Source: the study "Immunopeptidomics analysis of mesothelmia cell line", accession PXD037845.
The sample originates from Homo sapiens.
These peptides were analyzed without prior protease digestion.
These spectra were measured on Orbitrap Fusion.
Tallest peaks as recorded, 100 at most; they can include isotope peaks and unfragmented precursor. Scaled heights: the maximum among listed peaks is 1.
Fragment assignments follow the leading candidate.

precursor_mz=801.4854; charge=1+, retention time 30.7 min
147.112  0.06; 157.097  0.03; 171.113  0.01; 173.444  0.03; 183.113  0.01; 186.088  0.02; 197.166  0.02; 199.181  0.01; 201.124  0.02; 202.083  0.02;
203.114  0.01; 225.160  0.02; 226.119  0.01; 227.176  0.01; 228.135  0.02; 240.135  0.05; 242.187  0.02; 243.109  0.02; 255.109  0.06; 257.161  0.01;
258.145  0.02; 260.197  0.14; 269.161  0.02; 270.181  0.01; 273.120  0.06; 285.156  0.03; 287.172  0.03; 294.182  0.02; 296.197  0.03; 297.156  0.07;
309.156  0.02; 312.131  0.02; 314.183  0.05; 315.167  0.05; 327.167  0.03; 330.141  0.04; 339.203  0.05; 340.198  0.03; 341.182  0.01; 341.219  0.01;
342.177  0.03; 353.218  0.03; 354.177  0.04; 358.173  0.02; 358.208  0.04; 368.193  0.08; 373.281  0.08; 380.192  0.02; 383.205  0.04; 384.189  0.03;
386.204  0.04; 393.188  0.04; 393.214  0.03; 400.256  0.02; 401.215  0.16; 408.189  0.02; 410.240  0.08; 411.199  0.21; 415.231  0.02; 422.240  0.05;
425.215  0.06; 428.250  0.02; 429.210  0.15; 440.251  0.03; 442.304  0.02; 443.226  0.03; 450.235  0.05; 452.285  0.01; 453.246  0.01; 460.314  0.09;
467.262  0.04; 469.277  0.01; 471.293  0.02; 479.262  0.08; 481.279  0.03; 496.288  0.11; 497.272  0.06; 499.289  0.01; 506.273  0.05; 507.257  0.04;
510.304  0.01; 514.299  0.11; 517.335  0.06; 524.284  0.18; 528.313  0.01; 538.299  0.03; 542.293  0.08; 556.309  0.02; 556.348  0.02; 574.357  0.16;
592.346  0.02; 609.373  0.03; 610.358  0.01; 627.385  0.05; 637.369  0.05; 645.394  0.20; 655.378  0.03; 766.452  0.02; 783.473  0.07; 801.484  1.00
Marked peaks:
y1: 147.112
y2: 260.197
y3: 373.281
y4: 460.314
y5: 517.335
y6: 574.357
y7: 645.394
b2: 157.097
b3: 228.135
b4: 285.156
b5: 342.177
b6: 429.210
b7: 542.293
b8: 655.378
y2-H2O: 242.187
y4-H2O: 442.304
y6-H2O: 556.348
y7-H2O: 627.385
b6-H2O: 411.199
b7-H2O: 524.284
b8-H2O: 637.369
a4: 257.161
a5: 314.183
a6: 401.215
a7: 514.299
precursor-H2O: 783.473
precursor: 801.484
internal AGG: 186.088
internal GGS: 202.083
internal GSI-H2O: 240.135
internal GSI: 258.145
internal AGGS: 273.120
internal GGSI: 315.167
Candidate sequences:
1. GVAGGSILK: secure, 99%
Mods: none
Calculated monoisotopic mass: 800.4756 Da
Precursor error: +3.1 ppm
Share of listed intensity explained: 62%
Cleavages seen: 7 of 8
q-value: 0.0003
Observed mass: 800.478 Da